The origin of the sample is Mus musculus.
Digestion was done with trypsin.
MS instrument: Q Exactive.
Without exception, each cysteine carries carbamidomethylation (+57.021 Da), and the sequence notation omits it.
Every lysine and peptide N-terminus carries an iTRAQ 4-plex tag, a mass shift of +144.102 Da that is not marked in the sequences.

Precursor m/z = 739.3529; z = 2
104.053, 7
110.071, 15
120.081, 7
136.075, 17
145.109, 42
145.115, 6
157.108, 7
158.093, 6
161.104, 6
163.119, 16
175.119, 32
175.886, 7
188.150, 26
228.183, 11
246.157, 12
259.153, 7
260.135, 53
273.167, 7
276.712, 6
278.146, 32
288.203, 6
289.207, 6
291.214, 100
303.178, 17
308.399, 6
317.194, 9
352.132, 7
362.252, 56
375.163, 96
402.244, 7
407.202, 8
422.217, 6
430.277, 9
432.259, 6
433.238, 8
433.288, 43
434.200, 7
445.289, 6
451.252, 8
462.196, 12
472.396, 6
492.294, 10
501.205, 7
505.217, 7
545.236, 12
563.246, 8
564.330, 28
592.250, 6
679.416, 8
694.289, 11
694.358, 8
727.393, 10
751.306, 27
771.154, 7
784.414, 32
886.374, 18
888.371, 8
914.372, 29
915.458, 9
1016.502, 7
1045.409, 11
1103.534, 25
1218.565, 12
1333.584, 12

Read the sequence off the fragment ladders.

The precursor m/z of 739.3529 at charge 2+ translates to a neutral mass of 1476.691 Da.

y-ion ladder, read starting at the C-terminus, from H2O plus a proton (19.018):
y1 291.214: +272.196 = K(+144.10)
y2 362.252: +71.038 = A
y3 433.288: +71.036 = A
y4 564.330: +131.042 = M
y5 727.393: +163.063 = Y
y6 784.414: +57.021 = G
y7 915.458: +131.044 = M
y8 1016.502: +101.044 = T
y9 1103.534: +87.032 = S
y10 1218.565: +115.031 = possibly D
Step from the last y ion to MH+: 259.13 = D with the terminal +144.10

Take a proton (1.007) as the start and read the b series from the N-terminus:
b1 260.135: +259.128 = D with the terminal +144.10
b2 375.163: +115.028 = possibly D
b3 462.196: +87.033 = S
b4 563.246: +101.050 = T
b5 694.289: +131.043 = M
b6 751.306: +57.017 = G
b7 914.372: +163.066 = Y
b8 1045.409: +131.037 = M
Step from the last b ion to MH+ less water: 414.28 = an unassigned stretch

From these steps alone: D[gap 115.028]STMGYMAAK.

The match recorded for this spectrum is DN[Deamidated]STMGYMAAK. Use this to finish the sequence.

115.028 Da is N[Deamidated], whose residues add up to 115.027.
Its calculated mass is 1476.683 Da, and the precursor gives 1476.691.

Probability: 0.90
Annotation:
m/z 104.053: Imm-M
m/z 136.075: Imm-Y
m/z 145.109: whole tag
m/z 260.135: b1
m/z 291.214: y1
m/z 352.132: internal MGY
m/z 362.252: y2
m/z 375.163: b2
m/z 433.288: y3
m/z 434.200: a3
m/z 462.196: b3
m/z 545.236: b4-H2O
m/z 563.246: b4
m/z 564.330: y4
m/z 694.289: b5
m/z 727.393: y5
m/z 751.306: b6
m/z 784.414: y6
m/z 886.374: a7
m/z 914.372: b7
m/z 915.458: y7
m/z 1016.502: y8
m/z 1045.409: b8
m/z 1103.534: y9
m/z 1218.565: y10